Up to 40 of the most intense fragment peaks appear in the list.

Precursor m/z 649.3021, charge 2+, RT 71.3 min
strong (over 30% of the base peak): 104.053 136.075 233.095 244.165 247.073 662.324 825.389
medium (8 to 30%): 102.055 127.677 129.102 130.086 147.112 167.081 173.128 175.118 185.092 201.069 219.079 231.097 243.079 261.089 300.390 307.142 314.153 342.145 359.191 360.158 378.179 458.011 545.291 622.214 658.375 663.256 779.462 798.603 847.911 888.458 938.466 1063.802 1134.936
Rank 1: MDYTEISVDPK (99%)
Calculated monoisotopic mass: 1296.5908 Da
Mass error: -0.9 ppm
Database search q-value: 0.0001
Source protein: Vigilin (HDLBP, A0A671VJ82)
Neutral mass: 1296.590 Da
Residues whose order the peaks leave open: M1-D2, T4-E5, S7-V8
Interpreted peaks: {"imm E": 102.055, "imm M": 104.053, "y1-H2O": 129.102, "y1-NH3": 130.086, "imm Y": 136.075, "y1": 147.112, "a2": 219.079, "int. TE": 231.097, "y2": 244.165, "b2": 247.073, "y3": 359.191, "y5": 545.291, "b5-H2O": 622.214, "y6": 658.375, "y8": 888.458}

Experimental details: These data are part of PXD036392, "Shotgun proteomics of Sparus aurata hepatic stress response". Sample origin: Sparus aurata. The sample: material: liver; trial: overcrowding; time: 54 days. The digesting enzyme was trypsin. MS used: Q Exactive.